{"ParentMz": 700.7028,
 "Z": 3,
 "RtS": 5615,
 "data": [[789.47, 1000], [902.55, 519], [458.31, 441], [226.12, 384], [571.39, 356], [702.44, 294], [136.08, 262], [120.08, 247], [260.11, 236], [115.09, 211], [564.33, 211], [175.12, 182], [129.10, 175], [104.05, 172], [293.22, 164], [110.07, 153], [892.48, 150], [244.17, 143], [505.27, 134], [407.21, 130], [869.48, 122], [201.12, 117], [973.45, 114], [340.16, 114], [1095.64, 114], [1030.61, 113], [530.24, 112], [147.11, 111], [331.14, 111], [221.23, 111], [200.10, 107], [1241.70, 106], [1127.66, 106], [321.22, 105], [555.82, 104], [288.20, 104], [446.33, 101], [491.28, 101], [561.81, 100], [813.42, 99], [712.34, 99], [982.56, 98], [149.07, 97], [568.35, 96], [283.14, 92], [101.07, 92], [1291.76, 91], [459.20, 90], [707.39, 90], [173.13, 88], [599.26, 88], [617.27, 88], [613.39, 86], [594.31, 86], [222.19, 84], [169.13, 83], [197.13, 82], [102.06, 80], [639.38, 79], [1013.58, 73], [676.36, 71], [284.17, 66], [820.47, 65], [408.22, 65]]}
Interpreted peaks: y_7 (789.47); y_8 (902.55); y_4 (458.31); int PQ (226.12); y_5 (571.39); y_6 (702.44); b_2 (260.11); y_10++ (564.33); y_1 (175.12); imm(M) (104.05); int SI (201.12); b_10 (973.45); int GGPQ (340.16); y_9 (1030.61); b_5 (530.24); b_3 (331.14); int QA (200.10); y_12 (1241.70); y_10 (1127.66); y_10-NH3++ (555.82); y_2 (288.20); b_7-H2O (712.34); int GPQ (283.14); imm(Q) (101.07); b_4 (459.20); int SI-CO (173.13); b_6-H2O (599.26); b_6 (617.27); imm(E) (102.06); y_9-NH3 (1013.58)
Putative peptide: MQAQASIEGGPQLSMLGLLR (prob. 0.99)
Mods: none; Molecular formula: C89H154N26O28S2; Monoisotopic mass: 2099.0867 Da; Error: -0.1 ppm; Cleavages seen: 15 of 19; Species: Homo sapiens; Order not shown by the fragments: M1-Q2, I7-E8, G17-L18

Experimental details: The analysed material came from Homo sapiens. Conditions of this sample: material: kidney tissue; method: LC-MS/MS, Q Exactive HF. Peptides were produced with trypsin as the protease. These are HCD spectra.